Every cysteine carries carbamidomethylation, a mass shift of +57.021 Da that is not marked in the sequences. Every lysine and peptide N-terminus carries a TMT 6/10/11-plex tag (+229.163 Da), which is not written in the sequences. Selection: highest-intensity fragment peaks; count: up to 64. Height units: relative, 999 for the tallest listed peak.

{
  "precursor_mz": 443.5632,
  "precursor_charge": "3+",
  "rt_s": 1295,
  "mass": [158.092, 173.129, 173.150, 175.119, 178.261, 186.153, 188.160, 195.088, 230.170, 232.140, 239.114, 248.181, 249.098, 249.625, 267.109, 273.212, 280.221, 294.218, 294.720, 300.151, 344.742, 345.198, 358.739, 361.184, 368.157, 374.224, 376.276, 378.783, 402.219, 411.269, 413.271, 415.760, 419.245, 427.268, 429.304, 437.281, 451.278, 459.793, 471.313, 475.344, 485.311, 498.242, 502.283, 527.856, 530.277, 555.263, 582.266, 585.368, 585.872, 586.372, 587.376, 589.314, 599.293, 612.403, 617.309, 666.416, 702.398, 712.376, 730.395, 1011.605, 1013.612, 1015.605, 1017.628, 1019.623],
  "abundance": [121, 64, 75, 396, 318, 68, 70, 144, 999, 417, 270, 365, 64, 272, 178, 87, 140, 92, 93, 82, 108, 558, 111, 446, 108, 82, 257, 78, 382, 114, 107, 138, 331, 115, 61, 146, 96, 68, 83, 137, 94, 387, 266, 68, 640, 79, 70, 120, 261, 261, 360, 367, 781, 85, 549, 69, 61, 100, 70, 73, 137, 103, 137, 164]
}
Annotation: 175.119 y1, 232.140 y2, 361.184 y3, 498.242 y4, 249.625 y4++, 599.293 y5, 300.151 y5++, 712.376 y6, 345.198 b1, 402.219 b2, 530.277 b3, 617.309 b4, 730.395 b5, 158.092 y1-NH3, 582.266 y5-NH3, 374.224 a2, 502.283 a3, 589.314 a4, 702.398 a5, 239.114 int. TH, 249.098 int. HE-H2O, 267.109 int. HE, 368.157 int. THE, 230.170 whole tag
Hits: {"N(+0.98)GQSITHEGR": "near certain, 99%"}
PTMs: deamidation on N1
Matched intensity: 58%
Taxon: Cricetulus griseus
Neutral mass: 1327.668 Da

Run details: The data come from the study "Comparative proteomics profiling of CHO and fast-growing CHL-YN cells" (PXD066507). Source species: Cricetulus griseus. The sample: tmt channels: CHO-K1-IgG cells, CHL-YN-IgG cells, lung tissue (triplicates); fraction: 12. Enzyme: trypsin. For these measurements the instrument was Orbitrap Fusion Lumos and fragmentation was done by HCD.